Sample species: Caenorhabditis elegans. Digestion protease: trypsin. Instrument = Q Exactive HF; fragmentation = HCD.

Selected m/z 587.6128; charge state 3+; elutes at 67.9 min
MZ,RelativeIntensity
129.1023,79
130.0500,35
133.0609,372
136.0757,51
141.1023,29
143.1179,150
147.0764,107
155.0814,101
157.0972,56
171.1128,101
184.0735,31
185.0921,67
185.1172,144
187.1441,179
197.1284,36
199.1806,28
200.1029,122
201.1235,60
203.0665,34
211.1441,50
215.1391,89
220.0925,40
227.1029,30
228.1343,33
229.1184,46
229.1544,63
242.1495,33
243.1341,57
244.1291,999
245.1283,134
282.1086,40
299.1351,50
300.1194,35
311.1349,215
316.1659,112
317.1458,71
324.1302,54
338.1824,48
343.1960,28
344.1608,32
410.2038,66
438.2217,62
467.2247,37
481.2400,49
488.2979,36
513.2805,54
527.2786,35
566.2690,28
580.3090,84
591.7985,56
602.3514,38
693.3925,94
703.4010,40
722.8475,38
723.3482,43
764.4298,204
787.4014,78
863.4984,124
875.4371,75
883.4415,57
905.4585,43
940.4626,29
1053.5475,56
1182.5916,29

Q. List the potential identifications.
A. DAHK[+114.0429]FGLGLEFDPSN (0.99)

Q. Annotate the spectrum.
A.
  133.0609 y1
  317.1458 y3
  883.4415 b7
  1053.5475 b9
  591.7985 b10^2
  324.1302 b3
  299.1351 y3-H2O
  723.3482 b12^2+i
  220.0925 y2
  722.8475 b12^2
  300.1194 y3-NH3
  527.2786 b9^2
  203.0665 y2-NH3
  940.4626 b8
  1182.5916 b10
  566.2690 b4

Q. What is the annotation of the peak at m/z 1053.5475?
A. At m/z 1053.5475: b9, corresponding to the first 9 residues (DAHKFGLGL), charge 1+.

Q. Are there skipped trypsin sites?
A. No site was missed.

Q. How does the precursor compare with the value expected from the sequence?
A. From the calculated m/z, 587.6128, an error of 0.0 ppm follows.

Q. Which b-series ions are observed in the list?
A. b3, b4, b7, b8, b9, b10 and b12.